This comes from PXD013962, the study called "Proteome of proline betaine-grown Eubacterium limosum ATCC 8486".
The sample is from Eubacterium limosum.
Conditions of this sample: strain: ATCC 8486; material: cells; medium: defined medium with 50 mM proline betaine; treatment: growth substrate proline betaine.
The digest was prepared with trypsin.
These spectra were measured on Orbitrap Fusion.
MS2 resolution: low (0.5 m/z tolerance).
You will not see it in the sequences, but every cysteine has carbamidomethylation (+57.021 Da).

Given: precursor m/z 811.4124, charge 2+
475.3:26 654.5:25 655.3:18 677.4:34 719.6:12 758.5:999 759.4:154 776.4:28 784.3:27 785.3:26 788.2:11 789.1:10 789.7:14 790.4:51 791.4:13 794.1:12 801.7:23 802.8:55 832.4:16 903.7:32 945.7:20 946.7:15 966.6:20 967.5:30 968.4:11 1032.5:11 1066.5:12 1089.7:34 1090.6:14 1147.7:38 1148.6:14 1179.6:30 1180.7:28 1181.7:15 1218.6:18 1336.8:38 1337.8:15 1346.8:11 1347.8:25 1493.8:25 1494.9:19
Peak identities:
  475.3 y4
  677.4 y6
  790.4 y7
  903.7 y8
  1089.7 y9
  1493.8 y12
  1147.7 b9
  1347.8 b11
  791.4 y7 13C
  1090.6 y9 13C
  1148.6 b9 13C
  1494.9 y12 13C
Interpretation: KFQEWILSDEAQK (very high)
Mods: none | Formula: C74H112N18O23 | Precursor error: -2.8 ppm | Bonds covered: 7 of 12 | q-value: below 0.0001 | Observed mass: 1620.810 Da | Order not fixed by the main ion series: F2-E4, S8-D9, E10-A11, Q12-K13